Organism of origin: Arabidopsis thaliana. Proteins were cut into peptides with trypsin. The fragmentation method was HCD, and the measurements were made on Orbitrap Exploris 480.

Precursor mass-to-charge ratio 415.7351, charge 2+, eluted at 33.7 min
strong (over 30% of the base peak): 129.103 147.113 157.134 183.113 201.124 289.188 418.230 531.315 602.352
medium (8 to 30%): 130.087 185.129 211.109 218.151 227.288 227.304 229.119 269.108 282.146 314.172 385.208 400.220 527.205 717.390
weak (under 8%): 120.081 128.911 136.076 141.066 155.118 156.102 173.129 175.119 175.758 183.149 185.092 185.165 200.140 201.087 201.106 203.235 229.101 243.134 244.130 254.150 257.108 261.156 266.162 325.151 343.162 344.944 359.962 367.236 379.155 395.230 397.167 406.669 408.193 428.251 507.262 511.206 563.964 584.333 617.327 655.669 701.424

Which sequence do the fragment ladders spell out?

Precursor record: m/z 415.7351 | charge 2+ | neutral mass 829.456 Da.

Beginning at water plus a proton (19.018), read the y ions from the C-terminus:
y1 147.113: +128.095 = K
y2 218.151: +71.038 = A
y3 289.188: +71.037 = A
y4 418.230: +129.042 = E
y5 531.315: +113.085 = L/I
y6 602.352: +71.037 = A
y7 701.424: +99.072 = V
Mass difference, last y ion to MH+: 129.04 = E

The matching sequence is EVAIEAAK, which has a calculated mass of 829.455 Da. Caveat: nothing in these steps tells L from I.

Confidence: 0.99
Peak identities: 129.103 is y1-18 | 130.087 is y1-17 | 147.113 is y1 | 157.134 is int AI-28 | 185.129 is int AI | 200.140 is y2-18 | 201.087 is int EA | 201.106 is y4-17^2 | 201.124 is a2 | 211.109 is b2-18 | 218.151 is y2 | 229.119 is b2 | 243.134 is int IE | 266.162 is y5^2 | 282.146 is b3-18 | 289.188 is y3 | 314.172 is int AIE | 385.208 is int AIEA | 395.230 is b4-18 | 400.220 is y4-18 | 418.230 is y4 | 531.315 is y5 | 602.352 is y6 | 701.424 is y7